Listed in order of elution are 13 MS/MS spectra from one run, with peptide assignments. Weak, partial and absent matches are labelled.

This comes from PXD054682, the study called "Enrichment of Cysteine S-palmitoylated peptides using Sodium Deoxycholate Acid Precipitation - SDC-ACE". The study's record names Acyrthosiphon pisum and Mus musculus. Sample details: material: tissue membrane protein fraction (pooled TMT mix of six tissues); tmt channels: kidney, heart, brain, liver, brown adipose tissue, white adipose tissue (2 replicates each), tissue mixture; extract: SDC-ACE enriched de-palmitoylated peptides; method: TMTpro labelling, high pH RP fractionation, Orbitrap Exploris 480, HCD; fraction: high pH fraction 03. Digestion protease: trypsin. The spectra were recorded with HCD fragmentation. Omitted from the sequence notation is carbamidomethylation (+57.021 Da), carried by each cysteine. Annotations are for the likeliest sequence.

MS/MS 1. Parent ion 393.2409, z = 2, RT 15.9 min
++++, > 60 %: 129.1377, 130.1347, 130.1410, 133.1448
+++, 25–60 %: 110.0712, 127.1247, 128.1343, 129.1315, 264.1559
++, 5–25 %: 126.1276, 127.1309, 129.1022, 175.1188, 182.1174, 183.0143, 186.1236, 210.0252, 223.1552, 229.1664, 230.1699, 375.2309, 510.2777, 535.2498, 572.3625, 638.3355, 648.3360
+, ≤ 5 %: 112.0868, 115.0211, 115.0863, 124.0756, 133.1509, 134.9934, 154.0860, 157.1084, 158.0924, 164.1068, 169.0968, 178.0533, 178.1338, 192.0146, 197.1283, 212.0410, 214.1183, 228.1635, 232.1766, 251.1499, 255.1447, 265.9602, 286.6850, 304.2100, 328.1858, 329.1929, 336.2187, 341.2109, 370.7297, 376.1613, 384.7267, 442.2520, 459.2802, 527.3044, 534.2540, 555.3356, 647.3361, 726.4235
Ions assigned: [(175.1188, "y1 +R"), (459.2802, "y4 +GAR"), (572.3625, "y5 +I"), (286.6850, "y5++"), (336.2187, "y6++ +V"), (214.1183, "b2 +NV"), (157.1084, "y1-H2O"), (158.0924, "y1-NH3"), (442.2520, "y4-NH3"), (555.3356, "y5-NH3"), (186.1236, "a2"), (384.7267, "prec-NH3++"), (112.0868, "immonium R-NH3")]
Matches:
* NVIGARR [0.35]
* other [0.65]
Measured neutral mass: 784.467 Da

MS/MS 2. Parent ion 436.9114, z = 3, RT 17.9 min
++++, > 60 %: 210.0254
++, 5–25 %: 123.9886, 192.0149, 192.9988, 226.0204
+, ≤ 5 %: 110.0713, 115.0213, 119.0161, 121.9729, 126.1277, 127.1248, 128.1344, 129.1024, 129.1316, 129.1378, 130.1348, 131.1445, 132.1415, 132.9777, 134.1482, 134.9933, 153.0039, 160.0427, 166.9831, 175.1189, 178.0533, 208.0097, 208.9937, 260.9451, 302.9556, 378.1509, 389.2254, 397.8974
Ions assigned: nothing assigned
Matches: no reliable match
Measured neutral mass: 1307.712 Da

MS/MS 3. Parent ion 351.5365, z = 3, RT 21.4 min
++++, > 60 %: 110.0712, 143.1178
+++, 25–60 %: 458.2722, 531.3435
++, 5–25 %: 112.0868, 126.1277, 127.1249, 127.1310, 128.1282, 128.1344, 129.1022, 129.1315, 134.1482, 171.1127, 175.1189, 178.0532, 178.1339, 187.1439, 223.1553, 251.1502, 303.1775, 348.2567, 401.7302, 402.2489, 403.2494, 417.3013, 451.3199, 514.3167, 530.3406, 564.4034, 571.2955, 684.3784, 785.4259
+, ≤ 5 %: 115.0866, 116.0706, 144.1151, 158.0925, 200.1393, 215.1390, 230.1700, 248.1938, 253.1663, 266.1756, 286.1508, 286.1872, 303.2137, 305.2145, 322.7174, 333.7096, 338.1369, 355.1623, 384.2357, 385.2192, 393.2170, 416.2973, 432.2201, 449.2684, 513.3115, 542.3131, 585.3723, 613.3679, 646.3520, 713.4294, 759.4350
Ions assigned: [(175.1189, "y1 +R"), (303.1775, "y2 +Q"), (432.2201, "y3 +E"), (401.7302, "y6++ +TLR"), (458.2722, "y7++ +L"), (251.1502, "b2 +HL"), (158.0925, "y1-NH3"), (286.1508, "y2-NH3"), (571.2955, "y4-NH3"), (684.3784, "y5-NH3"), (785.4259, "y6-NH3"), (393.2170, "y6-NH3++"), (449.2684, "y7-H2O++"), (223.1553, "a2"), (110.0712, "immonium H"), (112.0868, "immonium R-NH3")]
Matches:
* HLTLREQR [0.85]
* other [0.15]
Molecular formula: C44H77N17O13 | Bond coverage: 5 of 7 | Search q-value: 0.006 | Taxon: Mus musculus | Measured neutral mass: 1051.588 Da | Stretches of unproven order: T3-R5

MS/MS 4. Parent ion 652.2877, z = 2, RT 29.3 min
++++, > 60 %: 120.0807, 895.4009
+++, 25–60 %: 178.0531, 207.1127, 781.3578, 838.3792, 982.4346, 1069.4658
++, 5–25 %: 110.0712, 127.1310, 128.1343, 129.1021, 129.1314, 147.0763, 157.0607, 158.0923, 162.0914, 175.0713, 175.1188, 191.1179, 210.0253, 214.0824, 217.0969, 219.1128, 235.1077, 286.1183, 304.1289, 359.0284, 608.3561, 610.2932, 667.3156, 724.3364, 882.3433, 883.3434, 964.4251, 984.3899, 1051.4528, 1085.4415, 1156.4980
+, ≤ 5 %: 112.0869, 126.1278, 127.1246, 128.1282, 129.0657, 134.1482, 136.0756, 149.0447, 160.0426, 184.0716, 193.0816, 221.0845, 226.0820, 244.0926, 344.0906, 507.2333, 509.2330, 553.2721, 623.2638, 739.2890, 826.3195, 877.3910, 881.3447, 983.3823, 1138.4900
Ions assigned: nothing assigned
Matches: no confident match
Measured neutral mass: 1302.561 Da

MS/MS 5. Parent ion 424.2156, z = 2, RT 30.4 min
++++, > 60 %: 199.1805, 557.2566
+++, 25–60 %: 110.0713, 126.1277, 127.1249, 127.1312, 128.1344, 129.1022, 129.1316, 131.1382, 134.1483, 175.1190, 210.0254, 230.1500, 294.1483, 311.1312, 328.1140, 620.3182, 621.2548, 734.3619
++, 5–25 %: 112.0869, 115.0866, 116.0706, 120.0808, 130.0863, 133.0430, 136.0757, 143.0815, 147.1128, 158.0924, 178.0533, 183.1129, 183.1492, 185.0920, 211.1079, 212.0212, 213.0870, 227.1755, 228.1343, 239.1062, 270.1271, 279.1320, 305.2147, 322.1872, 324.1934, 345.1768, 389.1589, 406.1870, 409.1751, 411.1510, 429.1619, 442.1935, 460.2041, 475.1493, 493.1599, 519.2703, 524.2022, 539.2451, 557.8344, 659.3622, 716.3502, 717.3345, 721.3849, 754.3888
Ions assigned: [(147.1128, "y1 +K"), (294.1483, "y2 +M[Oxidation]"), (409.1751, "y3 +D"), (524.2022, "y4 +D"), (621.2548, "y5 +P"), (311.1312, "y5++"), (227.1755, "b2 +LL"), (129.1022, "y1-H2O"), (130.0863, "y1-NH3"), (230.1500, "y2-CH4SO"), (345.1768, "y3-CH4SO"), (460.2041, "y4-CH4SO"), (557.2566, "y5-CH4SO"), (279.1320, "y5-CH4SO++"), (199.1805, "a2"), (328.1140, "internal-PDD"), (475.1493, "internal-PDDM[Oxidation]")]
Matches:
* LLPDDM[Oxidation]K [0.85]
* other [0.15]
Molecular formula: C36H62N8O13S | Bond coverage: 5 of 6 | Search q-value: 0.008 | Taxon: Mus musculus | Measured neutral mass: 846.417 Da | Stretches of unproven order: none

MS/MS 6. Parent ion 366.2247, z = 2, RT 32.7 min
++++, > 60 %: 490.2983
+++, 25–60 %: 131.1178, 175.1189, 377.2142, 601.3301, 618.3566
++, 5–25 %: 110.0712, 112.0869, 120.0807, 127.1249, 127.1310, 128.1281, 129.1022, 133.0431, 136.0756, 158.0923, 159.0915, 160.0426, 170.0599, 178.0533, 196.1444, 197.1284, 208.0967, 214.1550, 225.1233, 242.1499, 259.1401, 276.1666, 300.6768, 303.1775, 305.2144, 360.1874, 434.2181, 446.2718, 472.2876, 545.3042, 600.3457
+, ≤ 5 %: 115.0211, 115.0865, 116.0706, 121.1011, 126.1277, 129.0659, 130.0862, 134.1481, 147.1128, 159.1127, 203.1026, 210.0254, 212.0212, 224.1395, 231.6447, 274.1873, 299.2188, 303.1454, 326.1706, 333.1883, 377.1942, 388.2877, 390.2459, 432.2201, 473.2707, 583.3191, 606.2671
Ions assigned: [(175.1189, "y1 +R"), (276.1666, "y2 +T"), (377.2142, "y3 +T"), (490.2983, "y4 +L"), (618.3566, "y6 +AG"), (242.1499, "b3 +IAG"), (158.0923, "y1-NH3"), (259.1401, "y2-NH3"), (360.1874, "y3-NH3"), (472.2876, "y4-H2O"), (473.2707, "y4-NH3"), (600.3457, "y6-H2O"), (601.3301, "y6-NH3"), (300.6768, "y6-H2O++"), (224.1395, "b3-H2O"), (214.1550, "a3"), (129.0659, "internal-AG"), (203.1026, "internal-TT"), (112.0869, "immonium R-NH3")]
Matches:
* IAGLTTR [0.40]
* LAGITTR [0.40]
* other [0.20]
The sequence fits with Ile and with Leu.
Measured neutral mass: 730.435 Da

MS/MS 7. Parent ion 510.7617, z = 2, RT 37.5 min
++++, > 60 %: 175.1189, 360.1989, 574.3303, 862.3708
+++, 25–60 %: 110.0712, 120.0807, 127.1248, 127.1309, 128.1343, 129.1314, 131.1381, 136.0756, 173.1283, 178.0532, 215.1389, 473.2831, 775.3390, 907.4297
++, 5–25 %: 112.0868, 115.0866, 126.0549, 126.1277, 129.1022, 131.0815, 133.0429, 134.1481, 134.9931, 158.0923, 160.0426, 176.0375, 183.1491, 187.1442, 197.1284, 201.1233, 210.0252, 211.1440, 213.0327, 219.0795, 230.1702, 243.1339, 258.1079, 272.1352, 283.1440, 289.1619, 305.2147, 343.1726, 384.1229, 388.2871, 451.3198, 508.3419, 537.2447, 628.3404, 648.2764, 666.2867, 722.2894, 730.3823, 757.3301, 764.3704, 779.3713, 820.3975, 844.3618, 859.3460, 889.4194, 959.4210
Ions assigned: nothing assigned
Matches: no confident match
Measured neutral mass: 1019.509 Da

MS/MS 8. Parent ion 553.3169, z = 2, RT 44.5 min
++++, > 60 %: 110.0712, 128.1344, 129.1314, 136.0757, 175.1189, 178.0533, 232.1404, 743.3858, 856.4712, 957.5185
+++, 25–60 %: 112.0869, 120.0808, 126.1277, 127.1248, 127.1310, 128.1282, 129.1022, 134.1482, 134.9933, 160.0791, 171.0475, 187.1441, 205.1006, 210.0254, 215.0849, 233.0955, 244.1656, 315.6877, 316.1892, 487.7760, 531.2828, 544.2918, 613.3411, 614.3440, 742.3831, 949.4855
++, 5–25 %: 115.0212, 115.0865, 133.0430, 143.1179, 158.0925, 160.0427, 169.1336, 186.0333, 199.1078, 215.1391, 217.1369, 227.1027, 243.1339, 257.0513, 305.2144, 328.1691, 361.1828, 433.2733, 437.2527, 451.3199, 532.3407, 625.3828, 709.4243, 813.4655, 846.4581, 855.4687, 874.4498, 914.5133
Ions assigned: [(244.1656, "y2 +PK"), (709.4243, "y7"), (129.1022, "y1-H2O"), (143.1179, "a2")]
Matches:
* AVPEAPTPVPK [0.50]
* other [0.50]
Measured neutral mass: 1104.619 Da

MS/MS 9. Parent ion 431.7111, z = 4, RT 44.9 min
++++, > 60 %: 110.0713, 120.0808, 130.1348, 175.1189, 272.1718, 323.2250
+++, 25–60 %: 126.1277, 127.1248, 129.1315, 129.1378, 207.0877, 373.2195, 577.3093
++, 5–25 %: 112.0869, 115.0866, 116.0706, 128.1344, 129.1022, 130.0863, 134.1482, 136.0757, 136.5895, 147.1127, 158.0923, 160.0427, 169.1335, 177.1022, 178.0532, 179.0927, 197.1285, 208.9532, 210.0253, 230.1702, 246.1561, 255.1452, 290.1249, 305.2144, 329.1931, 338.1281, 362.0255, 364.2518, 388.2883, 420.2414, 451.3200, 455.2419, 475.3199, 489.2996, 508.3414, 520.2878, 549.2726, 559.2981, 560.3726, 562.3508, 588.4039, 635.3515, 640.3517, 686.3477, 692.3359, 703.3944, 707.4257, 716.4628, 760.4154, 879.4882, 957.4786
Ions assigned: nothing assigned
Matches: unidentified
Measured neutral mass: 1722.815 Da

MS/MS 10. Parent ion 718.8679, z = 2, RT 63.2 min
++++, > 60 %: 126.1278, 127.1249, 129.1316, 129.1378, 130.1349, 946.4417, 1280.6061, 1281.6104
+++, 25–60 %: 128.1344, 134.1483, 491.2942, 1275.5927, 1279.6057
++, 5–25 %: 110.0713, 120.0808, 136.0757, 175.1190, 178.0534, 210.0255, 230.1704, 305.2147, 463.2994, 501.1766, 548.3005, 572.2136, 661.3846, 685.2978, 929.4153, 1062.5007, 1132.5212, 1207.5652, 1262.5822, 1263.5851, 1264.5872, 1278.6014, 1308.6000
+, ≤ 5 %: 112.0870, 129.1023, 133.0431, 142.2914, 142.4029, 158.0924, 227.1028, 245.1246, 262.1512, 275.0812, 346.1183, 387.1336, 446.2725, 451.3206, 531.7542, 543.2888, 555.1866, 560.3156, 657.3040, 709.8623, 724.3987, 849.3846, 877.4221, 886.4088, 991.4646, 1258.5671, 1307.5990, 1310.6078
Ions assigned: nothing assigned
Matches: no peptide assigned
Measured neutral mass: 1435.721 Da

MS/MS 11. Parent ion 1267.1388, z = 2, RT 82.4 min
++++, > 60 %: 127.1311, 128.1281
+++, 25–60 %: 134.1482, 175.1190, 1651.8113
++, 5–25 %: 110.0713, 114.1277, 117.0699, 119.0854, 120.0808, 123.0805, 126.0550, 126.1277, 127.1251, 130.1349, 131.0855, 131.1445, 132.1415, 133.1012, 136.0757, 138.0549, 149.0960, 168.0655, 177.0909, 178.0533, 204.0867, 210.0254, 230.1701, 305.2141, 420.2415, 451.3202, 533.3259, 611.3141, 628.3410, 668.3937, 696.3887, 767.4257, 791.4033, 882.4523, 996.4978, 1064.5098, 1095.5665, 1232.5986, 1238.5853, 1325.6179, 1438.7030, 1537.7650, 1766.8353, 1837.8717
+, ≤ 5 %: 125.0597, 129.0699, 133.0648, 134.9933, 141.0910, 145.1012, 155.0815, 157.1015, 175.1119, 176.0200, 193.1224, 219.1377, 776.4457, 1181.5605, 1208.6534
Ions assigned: nothing assigned
Matches: unassigned
Measured neutral mass: 2532.263 Da

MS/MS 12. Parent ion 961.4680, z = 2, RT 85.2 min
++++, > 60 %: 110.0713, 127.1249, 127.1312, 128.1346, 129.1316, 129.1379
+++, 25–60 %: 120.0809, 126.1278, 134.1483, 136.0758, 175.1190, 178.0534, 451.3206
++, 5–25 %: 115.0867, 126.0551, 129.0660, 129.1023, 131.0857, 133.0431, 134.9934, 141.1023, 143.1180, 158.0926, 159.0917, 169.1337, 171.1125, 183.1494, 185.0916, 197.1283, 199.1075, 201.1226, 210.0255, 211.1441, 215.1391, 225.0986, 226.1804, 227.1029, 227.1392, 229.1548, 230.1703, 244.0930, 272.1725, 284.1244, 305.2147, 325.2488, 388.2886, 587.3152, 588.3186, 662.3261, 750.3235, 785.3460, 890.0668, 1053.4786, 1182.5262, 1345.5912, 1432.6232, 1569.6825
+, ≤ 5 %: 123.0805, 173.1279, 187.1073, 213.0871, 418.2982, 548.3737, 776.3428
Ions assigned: nothing assigned
Matches: no confident match
Measured neutral mass: 1920.921 Da

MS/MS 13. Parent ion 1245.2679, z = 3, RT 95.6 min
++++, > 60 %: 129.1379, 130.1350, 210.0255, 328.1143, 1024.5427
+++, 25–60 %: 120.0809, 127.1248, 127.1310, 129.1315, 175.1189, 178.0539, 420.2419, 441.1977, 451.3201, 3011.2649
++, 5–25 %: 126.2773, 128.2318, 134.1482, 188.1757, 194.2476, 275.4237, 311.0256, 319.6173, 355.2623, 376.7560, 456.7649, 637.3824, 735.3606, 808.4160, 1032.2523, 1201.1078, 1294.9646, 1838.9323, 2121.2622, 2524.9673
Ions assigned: nothing assigned
Matches: unassigned
Measured neutral mass: 3732.782 Da